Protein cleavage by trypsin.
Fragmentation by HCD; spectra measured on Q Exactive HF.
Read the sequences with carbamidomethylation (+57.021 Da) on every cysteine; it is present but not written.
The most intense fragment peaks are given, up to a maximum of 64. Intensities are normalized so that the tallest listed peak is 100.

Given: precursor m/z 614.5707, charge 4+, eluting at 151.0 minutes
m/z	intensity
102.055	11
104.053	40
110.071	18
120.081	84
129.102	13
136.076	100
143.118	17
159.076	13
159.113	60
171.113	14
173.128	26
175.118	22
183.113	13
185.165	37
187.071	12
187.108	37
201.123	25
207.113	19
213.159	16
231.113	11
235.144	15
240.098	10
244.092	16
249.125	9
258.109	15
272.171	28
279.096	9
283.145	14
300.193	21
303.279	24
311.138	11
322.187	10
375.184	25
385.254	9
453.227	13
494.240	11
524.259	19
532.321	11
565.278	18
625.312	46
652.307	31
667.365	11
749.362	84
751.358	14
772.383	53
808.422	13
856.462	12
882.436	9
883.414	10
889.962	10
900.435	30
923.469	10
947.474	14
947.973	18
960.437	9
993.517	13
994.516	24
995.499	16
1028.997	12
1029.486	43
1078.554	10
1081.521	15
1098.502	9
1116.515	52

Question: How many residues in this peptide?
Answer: Its length is 21 residues.

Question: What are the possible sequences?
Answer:
1. SVIVYDTNTENILHTLTQHTR (confident)

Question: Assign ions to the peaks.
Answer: y1 175.118; y3++ 207.113; y7 856.462; y8 993.517; y11++ 667.365; y15++ 889.962; y16++ 947.474; y17++ 1028.997; y18++ 1078.554; b2 187.108; b3 300.193; y4-NH3 524.259; y5-NH3 625.312; a2 159.113; immonium E 102.055; immonium H 110.071; immonium Y 136.076; y16++ M+1 947.973
Likely also present: YFLQGMGYMPSASMTR, 3+, precursor 613.95. Ions: b2 311.138; y4 494.240; y5 565.278; y6 652.307; y7 749.362